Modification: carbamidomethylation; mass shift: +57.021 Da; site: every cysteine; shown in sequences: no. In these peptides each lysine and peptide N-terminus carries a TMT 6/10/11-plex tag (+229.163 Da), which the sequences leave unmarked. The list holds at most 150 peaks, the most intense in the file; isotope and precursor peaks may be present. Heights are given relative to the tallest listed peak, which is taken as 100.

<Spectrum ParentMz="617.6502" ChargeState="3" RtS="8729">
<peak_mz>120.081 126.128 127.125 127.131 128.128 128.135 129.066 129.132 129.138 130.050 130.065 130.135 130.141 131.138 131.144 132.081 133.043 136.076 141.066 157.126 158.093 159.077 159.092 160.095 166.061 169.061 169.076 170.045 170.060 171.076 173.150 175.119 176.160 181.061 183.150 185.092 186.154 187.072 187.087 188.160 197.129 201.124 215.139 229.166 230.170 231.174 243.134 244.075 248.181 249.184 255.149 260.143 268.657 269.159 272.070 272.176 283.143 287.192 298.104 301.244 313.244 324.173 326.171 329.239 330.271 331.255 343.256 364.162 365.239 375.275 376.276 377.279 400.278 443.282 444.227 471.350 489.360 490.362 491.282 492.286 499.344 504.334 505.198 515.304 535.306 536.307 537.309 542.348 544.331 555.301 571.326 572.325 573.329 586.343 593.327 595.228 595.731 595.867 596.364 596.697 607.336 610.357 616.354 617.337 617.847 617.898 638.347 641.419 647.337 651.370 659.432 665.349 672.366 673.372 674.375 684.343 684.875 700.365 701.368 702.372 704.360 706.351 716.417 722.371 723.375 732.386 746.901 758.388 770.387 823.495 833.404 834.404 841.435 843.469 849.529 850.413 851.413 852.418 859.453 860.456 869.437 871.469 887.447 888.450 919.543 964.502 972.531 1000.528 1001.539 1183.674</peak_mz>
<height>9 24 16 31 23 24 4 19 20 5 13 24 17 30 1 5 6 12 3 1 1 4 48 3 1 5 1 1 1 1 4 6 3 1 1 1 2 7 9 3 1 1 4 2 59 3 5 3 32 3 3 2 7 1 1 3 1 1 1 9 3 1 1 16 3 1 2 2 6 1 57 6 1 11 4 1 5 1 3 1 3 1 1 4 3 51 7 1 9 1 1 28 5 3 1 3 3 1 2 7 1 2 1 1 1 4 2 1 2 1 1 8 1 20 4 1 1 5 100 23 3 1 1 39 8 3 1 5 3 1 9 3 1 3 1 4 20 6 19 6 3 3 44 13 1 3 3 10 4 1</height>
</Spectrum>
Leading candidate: VNEEWLEGECK (confident, 99%)
Modifications: only the fixed ones; Formula: C75[13C]8H129N17[15N]2O26S; Theoretical neutral mass: 1849.9286 Da; Share of listed intensity explained: 78%; Order taken from the database: none
Explained peaks: 126.128 [reporter ion] | 127.125 [reporter ion] | 127.131 [reporter ion] | 128.128 [reporter ion] | 128.135 [reporter ion] | 129.132 [reporter ion] | 129.138 [reporter ion] | 130.135 [reporter ion] | 130.141 [reporter ion] | 131.138 [reporter ion] | 131.144 [reporter ion] | 133.043 [imm. C(cam)] | 159.077 [internal EG-28] | 159.092 [imm. W] | 160.095 [imm. W M+1] | 169.061 [internal EG-18] | 187.072 [internal EG] | 215.139 [internal LE-28] | 230.170 [tag ion] | 231.174 [tag ion M+1] | 243.134 [internal LE] | 260.143 [y2-17^2] | 268.657 [y2^2] | 269.159 [y2^2 M+1] | 301.244 [a1] | 324.173 [y3-18^2] | 329.239 [b1] | 376.276 [y1] | 377.279 [y1 M+1] | 443.282 [b2] | 536.307 [y2] | 537.309 [y2 M+1] | 544.331 [a3] | 555.301 [b3-17] | 572.325 [b3] | 573.329 [b3 M+1] | 647.337 [y3-18] | 665.349 [y3] | 673.372 [a4] | 674.375 [a4 M+1] | 684.343 [b4-17] | 701.368 [b4] | 702.372 [b4 M+1] | 704.360 [y4-18] | 722.371 [y4] | 723.375 [y4 M+1] | 833.404 [y5-18] | 834.404 [y5-18 M+1] | 851.413 [y5] | 852.418 [y5 M+1] | 859.453 [a5] | 860.456 [a5 M+1] | 869.437 [b5-18] | 887.447 [b5] | 888.450 [b5 M+1] | 964.502 [y6] | 972.531 [a6] | 1000.528 [b6] | 1001.539 [b6 M+1]

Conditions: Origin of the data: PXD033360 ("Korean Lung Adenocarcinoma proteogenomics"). Organism(s): Homo sapiens. Experimental condition: material: lung tissue; clinical group: never-smoker lung adenocarcinoma without EGFR or ALK alteration; extract: tryptic peptides, high-pH reversed-phase fraction, global proteome; fraction: 20. Proteins were subjected to digestion with trypsin. Fragmentation was carried out by HCD, with Q Exactive as the instrument.